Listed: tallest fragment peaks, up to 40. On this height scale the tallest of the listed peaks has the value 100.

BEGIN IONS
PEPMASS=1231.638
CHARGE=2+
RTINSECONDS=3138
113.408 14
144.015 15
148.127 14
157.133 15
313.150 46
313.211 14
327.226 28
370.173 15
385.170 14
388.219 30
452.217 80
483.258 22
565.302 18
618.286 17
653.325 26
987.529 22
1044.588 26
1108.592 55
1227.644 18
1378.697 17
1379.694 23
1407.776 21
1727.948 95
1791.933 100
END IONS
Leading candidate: LGPSQSTPTGESVISITELISAM(+15.99)K
Reliability: 0.90
Mods: oxidation on M23
Monoisotopic mass: 2461.2622 Da
Share of listed intensity explained: 74%
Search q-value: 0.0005
Protein: Mitochondrial proton/calcium exchanger protein (Letm1, Q9Z2I0)
Taxon: Mus musculus
Neutral mass: 2461.261 Da
Order taken from the database: L1-Q5, S6-T7, P8-E11, S12-I14, S15-L19, S21-K24
Fragment ions:
  313.150 internal PSQ
  370.173 internal GPSQ
  385.170 internal PTGE
  388.219 y4-CH4SO
  452.217 y4
  483.258 b5
  565.302 y5
  653.325 b7-H2O
  1044.588 y10-CH4SO
  1108.592 y10
  1407.776 y13
  1727.948 y17-CH4SO
  1791.933 y17

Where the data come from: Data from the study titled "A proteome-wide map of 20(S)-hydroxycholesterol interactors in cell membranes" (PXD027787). organism=Mus musculus. Sample conditions: strain: NIH3T3; material: cell lysate; extract: biotinylated 20(S)-hydroxycholesterol probe pulldown. The protease used was trypsin. MS2 fragmentation method: HCD.